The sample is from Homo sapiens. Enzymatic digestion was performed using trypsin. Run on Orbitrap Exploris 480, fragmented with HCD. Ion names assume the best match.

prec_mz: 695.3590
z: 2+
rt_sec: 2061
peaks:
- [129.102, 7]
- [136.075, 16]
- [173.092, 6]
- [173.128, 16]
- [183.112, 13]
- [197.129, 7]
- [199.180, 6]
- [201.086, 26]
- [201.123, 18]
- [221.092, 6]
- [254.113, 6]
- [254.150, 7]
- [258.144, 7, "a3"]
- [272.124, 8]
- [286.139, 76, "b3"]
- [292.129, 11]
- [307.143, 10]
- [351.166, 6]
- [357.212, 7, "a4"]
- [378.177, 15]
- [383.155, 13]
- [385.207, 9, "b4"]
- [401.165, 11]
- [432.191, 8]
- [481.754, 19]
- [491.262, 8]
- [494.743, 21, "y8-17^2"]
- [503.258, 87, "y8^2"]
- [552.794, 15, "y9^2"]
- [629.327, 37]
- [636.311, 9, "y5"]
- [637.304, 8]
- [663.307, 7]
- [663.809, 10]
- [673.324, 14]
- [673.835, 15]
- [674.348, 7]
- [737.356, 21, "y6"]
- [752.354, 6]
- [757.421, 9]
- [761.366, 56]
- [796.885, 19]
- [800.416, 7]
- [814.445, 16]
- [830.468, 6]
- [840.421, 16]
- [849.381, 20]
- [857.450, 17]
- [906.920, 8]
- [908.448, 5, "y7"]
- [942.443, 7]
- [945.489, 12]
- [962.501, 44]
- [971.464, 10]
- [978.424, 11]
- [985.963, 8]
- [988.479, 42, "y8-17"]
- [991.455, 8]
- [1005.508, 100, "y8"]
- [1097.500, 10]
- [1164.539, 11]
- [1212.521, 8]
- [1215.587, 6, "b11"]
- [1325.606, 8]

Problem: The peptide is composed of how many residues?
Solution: The peptide has 12 residues.

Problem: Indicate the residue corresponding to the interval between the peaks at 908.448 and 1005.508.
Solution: They sit 97.060 apart, and that matches proline (P) (residue mass 97.053).

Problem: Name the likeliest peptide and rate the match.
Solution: ADVVPK[+43.0058]TAENFR (strong)

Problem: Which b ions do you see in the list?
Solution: b3, b4 and b11.

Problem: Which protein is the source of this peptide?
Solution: Peptidyl-prolyl cis-trans isomerase F, mitochondrial (PPIF, P30405), residues 68 to 79 (not unique: other genes encoding it, 1).

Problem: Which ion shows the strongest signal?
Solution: That peak, m/z 1005.508, is y8: the last 8 residues (PKTAENFR), charge 1+.

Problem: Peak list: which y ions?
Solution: y5, y6, y7, y8 and y9.